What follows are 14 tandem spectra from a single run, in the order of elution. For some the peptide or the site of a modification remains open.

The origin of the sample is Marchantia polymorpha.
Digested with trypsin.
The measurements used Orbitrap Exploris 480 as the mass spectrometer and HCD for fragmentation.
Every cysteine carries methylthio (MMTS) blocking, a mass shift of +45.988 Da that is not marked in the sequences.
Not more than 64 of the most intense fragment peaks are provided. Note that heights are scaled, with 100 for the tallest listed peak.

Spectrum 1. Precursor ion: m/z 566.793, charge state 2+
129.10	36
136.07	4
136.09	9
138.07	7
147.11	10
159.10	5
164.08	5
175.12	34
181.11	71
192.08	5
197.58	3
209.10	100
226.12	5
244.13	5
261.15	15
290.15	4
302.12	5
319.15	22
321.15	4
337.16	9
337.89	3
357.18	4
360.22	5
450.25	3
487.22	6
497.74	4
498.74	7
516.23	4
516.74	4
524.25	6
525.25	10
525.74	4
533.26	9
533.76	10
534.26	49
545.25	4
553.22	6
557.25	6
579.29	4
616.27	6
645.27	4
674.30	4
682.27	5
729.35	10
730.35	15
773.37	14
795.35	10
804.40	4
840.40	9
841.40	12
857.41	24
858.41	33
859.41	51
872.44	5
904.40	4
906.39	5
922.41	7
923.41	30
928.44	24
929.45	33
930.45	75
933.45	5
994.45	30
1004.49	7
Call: KAESEEVVNK [probable, 90%]
Fragment annotation: 129.10 = y(1)-H2O, 261.15 = y(2), 773.37 = b(7), 147.11 = y(1), 1004.49 = y(9), 933.45 = y(8), 244.13 = y(2)-NH3, 872.44 = b(8), 360.22 = y(3), 674.30 = b(6), 545.25 = b(5), 804.40 = y(7)

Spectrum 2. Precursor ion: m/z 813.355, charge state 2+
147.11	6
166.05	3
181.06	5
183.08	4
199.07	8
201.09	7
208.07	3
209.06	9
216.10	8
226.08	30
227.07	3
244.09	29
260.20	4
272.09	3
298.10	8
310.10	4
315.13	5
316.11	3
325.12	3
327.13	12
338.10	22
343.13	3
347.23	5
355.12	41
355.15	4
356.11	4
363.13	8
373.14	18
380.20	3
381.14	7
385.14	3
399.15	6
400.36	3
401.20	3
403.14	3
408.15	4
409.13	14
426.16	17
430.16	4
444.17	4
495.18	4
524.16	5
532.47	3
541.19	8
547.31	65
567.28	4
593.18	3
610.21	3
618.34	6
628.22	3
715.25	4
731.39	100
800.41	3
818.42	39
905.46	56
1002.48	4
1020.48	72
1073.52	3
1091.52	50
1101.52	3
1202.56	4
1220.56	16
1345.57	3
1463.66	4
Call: not identified

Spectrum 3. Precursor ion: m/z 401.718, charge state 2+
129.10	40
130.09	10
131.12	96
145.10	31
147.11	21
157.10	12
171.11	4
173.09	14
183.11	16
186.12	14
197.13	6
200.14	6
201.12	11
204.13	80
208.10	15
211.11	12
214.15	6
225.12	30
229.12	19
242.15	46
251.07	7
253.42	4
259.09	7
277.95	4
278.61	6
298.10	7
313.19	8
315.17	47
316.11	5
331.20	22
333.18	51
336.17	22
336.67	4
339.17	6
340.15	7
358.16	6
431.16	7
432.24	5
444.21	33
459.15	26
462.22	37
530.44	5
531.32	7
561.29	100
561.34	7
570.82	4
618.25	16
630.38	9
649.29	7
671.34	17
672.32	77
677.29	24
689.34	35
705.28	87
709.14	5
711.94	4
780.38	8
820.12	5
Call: LQVEEGK [secure, 98%]
Fragment annotation: 561.29 = y(5), 204.13 = y(2), 672.32 = y(6)-NH3, 333.18 = y(3), 315.17 = y(3)-H2O, 242.15 = b(2), 129.10 = y(1)-H2O, 462.22 = y(4), 689.34 = y(6), 444.21 = y(4)-H2O, 225.12 = b(2)-NH3, 336.17 = y(6)-H2O++, 147.11 = y(1), 229.12 = internal-VE, 671.34 = y(6)-H2O, 186.12 = y(2)-H2O, 211.11 = internal-VE-H2O, 201.12 = internal-VE-CO, 130.09 = y(1)-NH3, 298.10 = internal-EEG-H2O, 340.15 = internal-VEE-H2O, 259.09 = internal-EE, 358.16 = internal-VEE, 214.15 = a(2), 316.11 = internal-EEG, 336.67 = y(6)-NH3++

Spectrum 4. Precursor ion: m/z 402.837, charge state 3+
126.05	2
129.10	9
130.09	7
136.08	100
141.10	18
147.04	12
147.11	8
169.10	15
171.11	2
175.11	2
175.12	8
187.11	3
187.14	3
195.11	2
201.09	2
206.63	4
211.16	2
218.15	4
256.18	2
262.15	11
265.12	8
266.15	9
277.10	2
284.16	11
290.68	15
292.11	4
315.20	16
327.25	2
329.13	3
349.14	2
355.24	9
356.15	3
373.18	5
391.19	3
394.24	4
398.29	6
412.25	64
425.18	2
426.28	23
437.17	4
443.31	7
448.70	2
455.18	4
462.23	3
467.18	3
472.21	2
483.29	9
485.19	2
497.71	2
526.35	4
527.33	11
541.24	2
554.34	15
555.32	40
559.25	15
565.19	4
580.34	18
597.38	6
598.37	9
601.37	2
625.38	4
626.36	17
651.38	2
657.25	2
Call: unidentified

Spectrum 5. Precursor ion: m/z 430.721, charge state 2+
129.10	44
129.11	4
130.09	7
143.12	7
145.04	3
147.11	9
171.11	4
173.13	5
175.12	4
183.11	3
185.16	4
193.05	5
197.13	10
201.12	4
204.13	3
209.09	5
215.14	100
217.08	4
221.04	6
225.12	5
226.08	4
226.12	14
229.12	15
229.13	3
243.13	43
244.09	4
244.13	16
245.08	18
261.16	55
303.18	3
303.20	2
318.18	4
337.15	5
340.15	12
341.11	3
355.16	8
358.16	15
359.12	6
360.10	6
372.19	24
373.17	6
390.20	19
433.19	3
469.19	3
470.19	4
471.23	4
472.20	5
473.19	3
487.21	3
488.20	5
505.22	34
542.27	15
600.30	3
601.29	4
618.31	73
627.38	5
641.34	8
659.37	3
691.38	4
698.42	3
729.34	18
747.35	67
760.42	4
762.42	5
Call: IELDENK [secure, 98%]
Fragment annotation: 215.14 = a(2), 618.31 = y(5), 747.35 = y(6), 261.16 = y(2), 129.10 = y(1)-H2O, 243.13 = b(2), 505.22 = y(4), 372.19 = y(3)-H2O, 390.20 = y(3), 245.08 = internal-DE, 729.34 = y(6)-H2O, 244.13 = y(2)-NH3, 229.12 = internal-LD, 358.16 = internal-ELD, 340.15 = internal-ELD-H2O, 147.11 = y(1), 130.09 = y(1)-NH3, 373.17 = y(3)-NH3, 359.12 = internal-DEN, 488.20 = y(4)-NH3, 472.20 = internal-LDEN, 225.12 = b(2)-H2O, 244.09 = internal-EN, 201.12 = internal-LD-CO, 601.29 = y(5)-NH3, 217.08 = internal-DE-CO, 226.08 = internal-EN-H2O, 487.21 = y(4)-H2O, 341.11 = internal-DEN-H2O

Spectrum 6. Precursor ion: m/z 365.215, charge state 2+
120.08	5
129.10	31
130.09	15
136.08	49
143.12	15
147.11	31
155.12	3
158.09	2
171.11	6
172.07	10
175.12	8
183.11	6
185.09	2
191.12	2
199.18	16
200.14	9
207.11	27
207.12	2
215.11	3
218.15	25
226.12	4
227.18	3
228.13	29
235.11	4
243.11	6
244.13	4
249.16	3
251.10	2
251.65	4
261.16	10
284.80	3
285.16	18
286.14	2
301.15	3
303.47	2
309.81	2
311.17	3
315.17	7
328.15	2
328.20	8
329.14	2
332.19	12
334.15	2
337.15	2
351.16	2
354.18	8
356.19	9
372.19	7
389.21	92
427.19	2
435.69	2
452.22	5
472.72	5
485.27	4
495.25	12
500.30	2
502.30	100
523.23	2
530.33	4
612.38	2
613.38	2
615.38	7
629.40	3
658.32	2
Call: GGLLGNAK [secure, 98%]
Fragment annotation: 502.30 = y(5), 389.21 = y(4), 147.11 = y(1), 129.10 = y(1)-H2O, 228.13 = b(3), 218.15 = y(2), 285.16 = internal-LGN, 199.18 = internal-LL-CO, 143.12 = internal-GL-CO, 130.09 = y(1)-NH3, 332.19 = y(3), 495.25 = b(6)-NH3, 172.07 = internal-GN, 200.14 = a(3), 356.19 = internal-LGNA, 315.17 = y(3)-NH3, 615.38 = y(6), 372.19 = y(4)-NH3, 243.11 = internal-GNA, 171.11 = internal-GL, 251.65 = y(5)++, 485.27 = y(5)-NH3, 227.18 = internal-LL

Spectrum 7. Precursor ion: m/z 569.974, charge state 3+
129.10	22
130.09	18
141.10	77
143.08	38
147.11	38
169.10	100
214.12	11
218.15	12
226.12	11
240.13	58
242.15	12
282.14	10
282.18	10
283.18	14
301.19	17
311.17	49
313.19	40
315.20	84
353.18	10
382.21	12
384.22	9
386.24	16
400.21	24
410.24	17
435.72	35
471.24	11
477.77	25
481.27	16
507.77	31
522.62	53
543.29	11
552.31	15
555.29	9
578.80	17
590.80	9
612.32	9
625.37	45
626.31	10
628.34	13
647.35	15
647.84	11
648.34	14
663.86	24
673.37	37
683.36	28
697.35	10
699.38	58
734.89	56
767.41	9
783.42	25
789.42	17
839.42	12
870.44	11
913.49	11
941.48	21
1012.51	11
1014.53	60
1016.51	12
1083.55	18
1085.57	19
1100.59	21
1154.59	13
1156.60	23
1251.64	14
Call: unknown

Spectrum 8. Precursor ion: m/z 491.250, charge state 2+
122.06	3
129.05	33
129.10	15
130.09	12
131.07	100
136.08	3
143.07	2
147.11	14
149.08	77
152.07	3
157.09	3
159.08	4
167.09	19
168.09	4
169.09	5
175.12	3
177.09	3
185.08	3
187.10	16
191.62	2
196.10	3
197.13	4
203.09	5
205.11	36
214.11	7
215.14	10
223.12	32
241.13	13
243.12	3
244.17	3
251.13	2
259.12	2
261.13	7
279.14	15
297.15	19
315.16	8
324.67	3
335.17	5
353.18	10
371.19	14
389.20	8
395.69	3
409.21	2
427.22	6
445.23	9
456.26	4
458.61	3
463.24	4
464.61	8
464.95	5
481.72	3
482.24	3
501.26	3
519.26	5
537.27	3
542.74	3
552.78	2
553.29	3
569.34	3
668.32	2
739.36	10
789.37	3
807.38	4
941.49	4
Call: none found

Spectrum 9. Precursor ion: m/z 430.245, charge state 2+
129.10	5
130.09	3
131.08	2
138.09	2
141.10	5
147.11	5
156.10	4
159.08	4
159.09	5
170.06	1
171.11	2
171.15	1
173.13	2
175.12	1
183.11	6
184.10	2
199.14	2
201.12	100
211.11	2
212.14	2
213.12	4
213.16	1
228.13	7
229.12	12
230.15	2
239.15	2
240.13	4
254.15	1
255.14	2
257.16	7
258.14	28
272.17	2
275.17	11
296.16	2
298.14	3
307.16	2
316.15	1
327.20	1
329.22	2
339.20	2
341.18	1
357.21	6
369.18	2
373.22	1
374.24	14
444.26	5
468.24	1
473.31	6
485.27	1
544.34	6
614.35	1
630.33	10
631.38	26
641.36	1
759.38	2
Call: DLSAVVQK [probable, 95%]
Fragment annotation: 201.12 = a(2), 258.14 = y(2)-NH3, 631.38 = y(6), 374.24 = y(3), 229.12 = b(2), 275.17 = y(2), 257.16 = y(2)-H2O, 228.13 = internal-VQ, 473.31 = y(4), 544.34 = y(5), 357.21 = y(3)-NH3, 147.11 = y(1), 129.10 = y(1)-H2O, 159.08 = internal-SA, 298.14 = b(3)-H2O, 130.09 = y(1)-NH3, 199.14 = internal-VV, 131.08 = internal-SA-CO, 369.18 = b(4)-H2O, 171.11 = internal-AV, 211.11 = b(2)-H2O, 171.15 = internal-VV-CO, 614.35 = y(6)-NH3, 468.24 = b(5)-H2O, 316.15 = b(3), 327.20 = internal-VVQ

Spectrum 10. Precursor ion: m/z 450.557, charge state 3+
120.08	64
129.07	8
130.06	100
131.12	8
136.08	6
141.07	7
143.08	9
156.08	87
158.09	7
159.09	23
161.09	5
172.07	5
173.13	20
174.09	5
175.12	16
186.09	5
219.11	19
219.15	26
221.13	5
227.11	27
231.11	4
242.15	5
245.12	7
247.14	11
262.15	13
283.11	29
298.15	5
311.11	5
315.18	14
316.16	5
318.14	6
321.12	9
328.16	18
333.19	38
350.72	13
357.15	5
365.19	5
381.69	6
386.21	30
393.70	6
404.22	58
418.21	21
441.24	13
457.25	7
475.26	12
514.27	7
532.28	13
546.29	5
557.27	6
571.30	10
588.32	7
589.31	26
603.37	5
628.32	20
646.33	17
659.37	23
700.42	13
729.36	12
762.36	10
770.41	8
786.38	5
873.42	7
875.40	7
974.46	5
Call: LFDRNTNAQDR [uncertain, 50%]; or NARSNSVSGDVSR picked at isotope +1 [outside chance, 20%]
Fragment annotation (best match): 120.08 = F immonium, 418.21 = y(3), 628.32 = b(5)-H2O, 646.33 = b(5), 175.12 = y(1), 532.28 = b(4), 729.36 = b(6)-H2O, 245.12 = y(4)++, 514.27 = b(4)-H2O, 158.09 = y(1)-NH3, 365.19 = b(6)-H2O++, 974.46 = y(8)

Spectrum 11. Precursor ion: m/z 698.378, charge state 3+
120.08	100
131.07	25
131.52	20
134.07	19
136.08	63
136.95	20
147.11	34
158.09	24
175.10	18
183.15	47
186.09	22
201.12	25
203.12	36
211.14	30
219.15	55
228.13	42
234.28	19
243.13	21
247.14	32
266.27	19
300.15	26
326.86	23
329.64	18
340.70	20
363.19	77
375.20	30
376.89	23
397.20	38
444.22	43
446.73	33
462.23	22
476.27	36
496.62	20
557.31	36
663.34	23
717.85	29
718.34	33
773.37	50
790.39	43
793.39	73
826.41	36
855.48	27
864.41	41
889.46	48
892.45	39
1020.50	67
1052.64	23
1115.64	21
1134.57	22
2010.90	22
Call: unknown

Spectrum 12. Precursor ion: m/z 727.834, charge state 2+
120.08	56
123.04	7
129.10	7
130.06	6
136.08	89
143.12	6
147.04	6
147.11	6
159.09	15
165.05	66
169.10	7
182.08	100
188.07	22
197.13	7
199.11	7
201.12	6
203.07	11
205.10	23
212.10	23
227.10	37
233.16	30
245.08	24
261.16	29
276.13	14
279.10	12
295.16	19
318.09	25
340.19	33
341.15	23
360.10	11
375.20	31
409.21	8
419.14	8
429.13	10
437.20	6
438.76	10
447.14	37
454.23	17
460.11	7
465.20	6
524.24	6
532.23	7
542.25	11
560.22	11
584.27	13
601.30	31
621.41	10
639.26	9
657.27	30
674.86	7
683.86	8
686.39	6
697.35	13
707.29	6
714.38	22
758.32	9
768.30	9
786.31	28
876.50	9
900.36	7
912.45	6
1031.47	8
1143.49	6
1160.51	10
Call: FLNPEISDDEIY [probable, 90%]
Fragment annotation: 182.08 = y(1), 136.08 = Y immonium, 120.08 = F immonium, 447.14 = internal-SDDE, 340.19 = internal-PEI, 375.20 = b(3), 601.30 = b(5), 657.27 = internal-PEISDD, 233.16 = a(2), 261.16 = b(2), 318.09 = internal-SDD, 341.15 = internal-NPE, 714.38 = b(6), 295.16 = y(2), 454.23 = internal-LNPE, 584.27 = b(5)-NH3, 697.35 = b(6)-NH3, 360.10 = internal-DDE, 1160.51 = b(10), 1031.47 = b(9), 1143.49 = b(10)-NH3, 686.39 = a(6)

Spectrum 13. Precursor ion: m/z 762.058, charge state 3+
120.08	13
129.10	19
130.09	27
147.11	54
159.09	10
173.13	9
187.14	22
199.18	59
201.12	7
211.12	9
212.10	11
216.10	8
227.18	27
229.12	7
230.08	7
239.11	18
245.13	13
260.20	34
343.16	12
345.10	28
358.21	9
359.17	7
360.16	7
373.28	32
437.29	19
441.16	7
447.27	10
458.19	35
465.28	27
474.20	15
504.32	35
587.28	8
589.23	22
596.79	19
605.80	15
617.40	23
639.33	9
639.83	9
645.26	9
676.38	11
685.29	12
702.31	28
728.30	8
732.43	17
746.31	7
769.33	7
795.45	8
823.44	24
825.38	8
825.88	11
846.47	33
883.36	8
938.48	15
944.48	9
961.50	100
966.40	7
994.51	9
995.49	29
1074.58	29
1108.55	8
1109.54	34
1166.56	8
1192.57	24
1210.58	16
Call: no reliable match

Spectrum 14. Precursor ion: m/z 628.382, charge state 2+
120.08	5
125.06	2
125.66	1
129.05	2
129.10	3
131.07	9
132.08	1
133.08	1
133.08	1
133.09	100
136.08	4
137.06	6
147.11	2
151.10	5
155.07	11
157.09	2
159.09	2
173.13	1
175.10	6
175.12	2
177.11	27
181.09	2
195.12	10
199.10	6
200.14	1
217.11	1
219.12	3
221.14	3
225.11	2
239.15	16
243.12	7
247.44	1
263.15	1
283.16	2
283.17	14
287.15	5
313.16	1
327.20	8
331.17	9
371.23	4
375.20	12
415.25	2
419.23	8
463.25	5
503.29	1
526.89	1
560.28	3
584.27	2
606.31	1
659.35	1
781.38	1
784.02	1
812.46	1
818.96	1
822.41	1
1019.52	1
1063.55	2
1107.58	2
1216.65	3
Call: no confident match